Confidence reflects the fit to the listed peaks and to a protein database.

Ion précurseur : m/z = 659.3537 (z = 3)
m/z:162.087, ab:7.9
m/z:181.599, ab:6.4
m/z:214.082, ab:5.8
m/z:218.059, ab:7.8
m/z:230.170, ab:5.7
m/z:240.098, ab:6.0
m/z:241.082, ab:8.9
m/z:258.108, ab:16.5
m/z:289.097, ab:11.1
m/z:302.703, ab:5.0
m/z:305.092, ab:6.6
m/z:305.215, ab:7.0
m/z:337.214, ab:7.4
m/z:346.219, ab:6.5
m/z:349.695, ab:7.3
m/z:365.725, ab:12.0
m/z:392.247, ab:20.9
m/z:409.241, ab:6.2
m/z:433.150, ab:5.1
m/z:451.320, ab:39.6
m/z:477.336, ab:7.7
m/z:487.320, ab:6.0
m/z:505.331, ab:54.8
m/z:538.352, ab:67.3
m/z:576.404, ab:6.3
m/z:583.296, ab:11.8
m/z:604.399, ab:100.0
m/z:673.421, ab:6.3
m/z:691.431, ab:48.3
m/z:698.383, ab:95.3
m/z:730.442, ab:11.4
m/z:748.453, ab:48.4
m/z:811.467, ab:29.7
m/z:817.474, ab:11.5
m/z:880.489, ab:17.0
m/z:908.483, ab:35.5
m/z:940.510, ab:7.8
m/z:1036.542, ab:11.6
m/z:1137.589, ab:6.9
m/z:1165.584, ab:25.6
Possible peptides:
  [+304.2071]-SIVSGC[+57.0215]QEIC[+57.0215]SK[+304.2071] 99%
PTMs: a TMTpro tag on the N-terminus, carbamidomethylation on C6, carbamidomethylation on C10 and a TMTpro tag on K12 | Molecular formula: C70[13C]14H144N18[15N]4O27S2 | Monoisotopic mass: 1975.0364 Da | Backbone bonds with an ion: 11 of 11 | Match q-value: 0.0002 | Species: Mus musculus | Precursor neutral mass: 1975.039 Da | Peptide ends: one end was not made by the enzyme | Order not fixed by the main ion series: none
Matched peaks: internal GC[+57.0215] = 218.059 | internal QE-H2O = 240.098 | internal QE = 258.108 | internal C[+57.0215]Q = 289.097 | internal SGC[+57.0215] = 305.092 | tag ion = 305.215 | y3^2 = 349.695 | b1 = 392.247 | internal SGC[+57.0215]Q = 433.150 | y1 = 451.320 | a2 = 477.336 | b2-H2O = 487.320 | b2 = 505.331 | y2 = 538.352 | a3 = 576.404 | b3 = 604.399 | b4-H2O = 673.421 | b4 = 691.431 | y3 = 698.383 | b5-H2O = 730.442 | b5 = 748.453 | y4 = 811.467 | a6 = 880.489 | b6 = 908.483 | y5 = 940.510 | b7 = 1036.542 | a8 = 1137.589 | b8 = 1165.584

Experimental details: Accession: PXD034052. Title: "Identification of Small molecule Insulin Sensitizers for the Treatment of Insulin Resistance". This sample is of Mus musculus origin. The sample: multiplex: pooled TMTpro-16plex channels of mixed experimental conditions. The digest was prepared with trypsin. Precursors were fragmented using HCD; instrument: Orbitrap Eclipse.